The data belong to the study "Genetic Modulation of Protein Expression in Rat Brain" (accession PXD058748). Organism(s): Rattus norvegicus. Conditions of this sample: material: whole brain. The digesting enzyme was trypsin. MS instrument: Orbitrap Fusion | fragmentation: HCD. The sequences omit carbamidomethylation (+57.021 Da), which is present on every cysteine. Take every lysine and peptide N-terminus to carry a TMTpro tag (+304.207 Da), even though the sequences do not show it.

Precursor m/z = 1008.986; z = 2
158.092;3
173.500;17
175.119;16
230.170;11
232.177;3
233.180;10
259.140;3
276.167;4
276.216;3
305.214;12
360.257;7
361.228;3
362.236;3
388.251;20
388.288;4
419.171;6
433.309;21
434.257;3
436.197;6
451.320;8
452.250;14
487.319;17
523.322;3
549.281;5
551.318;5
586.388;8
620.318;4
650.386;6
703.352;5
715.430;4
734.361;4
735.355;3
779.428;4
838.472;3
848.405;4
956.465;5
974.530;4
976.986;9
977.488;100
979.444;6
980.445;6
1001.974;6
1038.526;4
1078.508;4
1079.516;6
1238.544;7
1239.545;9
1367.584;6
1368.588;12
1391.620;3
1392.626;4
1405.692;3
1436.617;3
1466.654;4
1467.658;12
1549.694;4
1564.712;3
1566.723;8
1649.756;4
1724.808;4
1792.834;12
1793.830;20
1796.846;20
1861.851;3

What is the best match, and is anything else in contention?
- M[+15.9949]VVECVMNNAICTR [near certain]

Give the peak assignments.
ion	m/z
b2-64	487.319
y1	175.119
b1	452.250
whole tag	305.214
parent-64^2	976.986
y10 isotope	1239.545
b3-64	586.388
y10	1238.544
y11	1367.584
y8 isotope	980.445
y3	436.197
y3-17	419.171
y9 isotope	1079.516
b3	650.386
y8	979.444
y4	549.281
b2	551.318
y12	1466.654
y9	1078.508
y6	734.361
b4	779.428
y5	620.318
y2	276.167
b4-64	715.430
y7	848.405
b6	1038.526
b6-64	974.530
a2	523.322
y2-17	259.140
y1-17	158.092

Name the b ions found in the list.
b1, b2, b3, b4 and b6.